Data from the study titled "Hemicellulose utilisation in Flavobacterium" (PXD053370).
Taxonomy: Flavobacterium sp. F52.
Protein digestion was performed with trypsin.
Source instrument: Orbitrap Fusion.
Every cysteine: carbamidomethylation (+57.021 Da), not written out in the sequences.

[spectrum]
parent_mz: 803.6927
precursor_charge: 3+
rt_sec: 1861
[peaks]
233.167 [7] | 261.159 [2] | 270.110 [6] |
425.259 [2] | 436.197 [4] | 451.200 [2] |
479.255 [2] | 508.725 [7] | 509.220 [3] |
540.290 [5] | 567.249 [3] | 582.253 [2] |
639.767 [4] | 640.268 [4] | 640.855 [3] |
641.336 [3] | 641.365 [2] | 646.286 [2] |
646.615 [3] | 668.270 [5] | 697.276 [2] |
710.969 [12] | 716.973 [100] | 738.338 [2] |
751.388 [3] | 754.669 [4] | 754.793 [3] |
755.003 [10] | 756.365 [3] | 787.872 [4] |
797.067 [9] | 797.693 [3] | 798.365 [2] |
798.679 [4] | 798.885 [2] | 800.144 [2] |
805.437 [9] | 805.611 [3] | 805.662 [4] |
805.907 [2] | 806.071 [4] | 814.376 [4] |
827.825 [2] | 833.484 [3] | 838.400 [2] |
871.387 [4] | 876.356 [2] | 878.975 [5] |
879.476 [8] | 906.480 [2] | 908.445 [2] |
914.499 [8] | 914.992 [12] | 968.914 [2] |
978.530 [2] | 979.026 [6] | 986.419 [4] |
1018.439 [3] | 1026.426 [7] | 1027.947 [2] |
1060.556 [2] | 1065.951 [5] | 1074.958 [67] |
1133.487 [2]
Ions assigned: 425.259 is y3+ +IHR | 540.290 is y4+ +D | 641.336 is y5+ +T | 756.365 is y6+ +D | 871.387 is y7+ +D | 436.197 is y7++ | 986.419 is y8+ +D | 1133.487 is y9+ +F | 567.249 is y9++ | 668.270 is y11++ +SD | 876.356 is y15++ | 968.914 is y17++ +GK | 1026.426 is y18++ +D | 1074.958 is y19++ +P | 716.973 is y19+++ | 754.669 is y20+++ +L | 261.159 is b2+ +FL | 1065.951 is y19-H2O++ | 233.167 is a2+ | 797.693 is precursor-H2O+++ | 755.003 is y20+++ isotope
Candidate: FLPDGKVDMASDFDDDTDIHR
Confidence in the match: confident, 99%
Close rivals: n/a
PTMs: none; Monoisotopic mass: 2408.0591 Da; Precursor error: -1.2 ppm; Bonds covered: 13 of 20; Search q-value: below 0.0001; Order not shown by the fragments: G5-K6, V7-A10, S11-D12, I19-R21